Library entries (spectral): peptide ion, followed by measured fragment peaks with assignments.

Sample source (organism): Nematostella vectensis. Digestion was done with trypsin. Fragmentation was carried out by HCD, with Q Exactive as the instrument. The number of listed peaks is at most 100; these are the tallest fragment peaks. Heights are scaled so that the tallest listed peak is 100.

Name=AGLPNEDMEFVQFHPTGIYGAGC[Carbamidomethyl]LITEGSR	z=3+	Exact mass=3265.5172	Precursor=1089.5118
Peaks
235.118,7 int HP
242.150,10 b3
244.093,7 int NE
261.159,16
319.172,20 y3
341.145,31 int PNE
344.127,9
359.119,6 int NED
374.244,20
391.236,9
408.224,6
413.192,6 int QFH
429.216,5
436.220,7 b5-NH3
439.146,13
440.288,8
448.215,5 y4
456.172,41 int PNED
457.216,5
487.328,6
511.213,6
537.265,7
549.262,20 y5
554.292,5 a6
565.261,11 b6-NH3
582.288,6 b6
585.302,5
587.210,9 int PNEDM
603.317,100
659.332,6
662.350,12 y6
673.796,5
687.792,8
688.282,7
699.227,6
716.256,15 int PNEDME
716.399,22
717.379,13
757.438,5
775.429,8 y7
788.369,5
815.348,5
826.409,26 y16^2
829.488,8
830.454,17
846.290,5
863.318,13
871.893,5
885.930,9 y17-H2O^2
894.937,14 y17^2
910.449,4
935.471,7
943.529,11
944.549,5
962.386,9
968.470,11 y18^2
992.482,24 y9
1003.133,11
1003.464,22
1009.131,74 y27^3
1010.454,29
1023.490,9 y19-H2O^2
1023.992,19 y19-NH3^2
1032.500,18 y19^2
1034.450,5
1046.815,5
1063.521,10 y10
1082.035,27 y20^2
1120.540,35 y11
1155.571,32 y21^2
1211.078,6 y22-H2O^2
1220.098,23 y22^2
1220.592,42 y22^2 M+1
1237.516,9
1239.570,5
1267.570,4
1268.563,5
1283.604,36 y12
1285.615,37 y23^2
1287.584,5
1343.128,42 y24^2
1374.580,18
1396.684,7 y13
1398.641,9 y25-H2O^2
1407.645,20 y25^2
1453.703,13 y14
1455.698,6
1456.131,5
1456.673,9
1464.669,25 y26^2
1470.655,6
1504.699,5
1505.173,5
1513.196,38 y27^2
1554.743,7 y15
1556.738,4
1651.811,85 y16
1788.875,11 y17
1790.854,5
1936.943,5
//
ID confidence: 0.99

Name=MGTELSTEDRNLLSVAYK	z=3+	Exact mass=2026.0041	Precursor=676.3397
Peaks
141.066,2
147.113,10 y1
158.092,3
159.076,3
161.074,3 a2
162.092,3
171.149,10
175.119,12
189.069,13 b2
199.144,7
203.104,5
207.113,73
207.132,2
209.138,5
213.087,8
214.118,7
217.082,3
231.097,6
235.084,3
235.108,100
237.134,7
244.111,3
246.156,6
270.110,3 int GTE-H2O
272.106,8 b3-H2O
285.156,3
288.118,2 int GTE
289.154,8
290.117,13 b3
310.175,23 y2
315.167,3
326.170,3
334.176,58 int VAY
373.155,2
381.214,15 y3
401.149,6 b4-H2O
403.197,3
415.733,8
416.237,9
419.158,2 b4
431.193,6
433.244,6
453.206,11
456.292,24
480.282,2 y4
513.265,8
518.774,8
524.286,3
530.265,9
532.315,3 y9^2
552.276,11
567.314,8 y5
570.335,19
589.829,6 y10^2
601.302,3
607.651,3
618.326,3
626.664,9
631.821,5
632.662,3 y17^3
640.824,3
641.326,7
651.345,8
654.345,6 y11^2
665.311,3 b12-H2O^2
669.670,7
670.337,10 precursor-H2O^3
680.394,3 y6
701.352,3
704.874,14 y12^2
709.372,3
711.367,3
730.905,8
733.398,59
739.886,3
748.390,57 y13^2
765.477,2
800.415,8
804.434,34
804.932,45 y14^2
805.434,50 y14^2 M+1
860.952,3
869.454,23 y15^2
899.483,3
901.455,9
911.471,2 y16-NH3^2
918.478,97
929.452,3
930.470,3
939.490,12 y17-H2O^2
939.983,16 y17-NH3^2
948.487,48 y17^2
1000.527,3
1017.547,52
1028.510,3
1099.588,2
1115.574,2
1116.613,16
1186.598,5
1299.692,5
//
ID confidence: 0.99

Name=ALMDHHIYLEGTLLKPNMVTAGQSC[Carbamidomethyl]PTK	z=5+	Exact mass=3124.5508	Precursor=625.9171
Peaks
215.139,3 int TL
219.150,11
229.129,8
233.128,7
243.134,6 int LE
247.143,6
248.160,8 y2
249.160,95 int IY-CO
277.155,39 int IY
295.176,7
343.143,16 int PNM
345.213,52 y3
358.152,3
395.705,6
406.198,22 int YLE
424.701,8 y8^2
442.213,6 int PNMV
454.212,3
471.237,17 int KPNM
472.194,16
477.238,7
487.301,3
491.235,18 b8^2
503.761,73
505.247,18 y4
506.244,3
547.776,22 b9^2
567.298,3
570.303,9
570.546,7
577.297,8
592.276,61 y5
598.298,6
612.296,28 b10^2
633.316,7
635.260,27
638.336,5
640.808,14 b11^2
643.999,19
649.673,3 b17^3
650.009,9
668.024,3
668.352,10
668.828,3
669.318,6
671.348,6
677.330,12
682.326,45 b12-H2O^2
687.375,17
687.688,6
688.359,10
691.332,21 b12^2
693.356,10 b18^3
694.023,8
697.402,3
699.343,10
703.306,11 y6-NH3
705.314,12 b6
706.326,3
714.384,3
719.368,9
720.331,16 y6
721.344,6
724.872,6
738.870,20 b13-H2O^2
739.371,22 b13-H2O^2 M+1
746.390,11
747.874,18 b13^2
748.350,46
754.729,3
758.393,5
760.319,11
761.335,3
763.399,11
766.424,6
777.354,64 y7
790.414,7
801.415,6
804.412,15 b14^2
818.401,20 b7
831.375,6 y8-NH3
847.410,34
848.389,29 y8
855.479,7
909.460,6
949.437,51 y9
958.438,15
974.008,17 b17^2
975.502,8
976.454,100
981.451,11 b8
1006.513,26
1015.038,8
1031.013,3 b18-NH3^2
1039.534,16 b18^2
1089.057,3 b19^2
1089.554,10
1094.549,8 b9
1223.584,6 b10
1607.826,7 b14
//
ID confidence: 0.99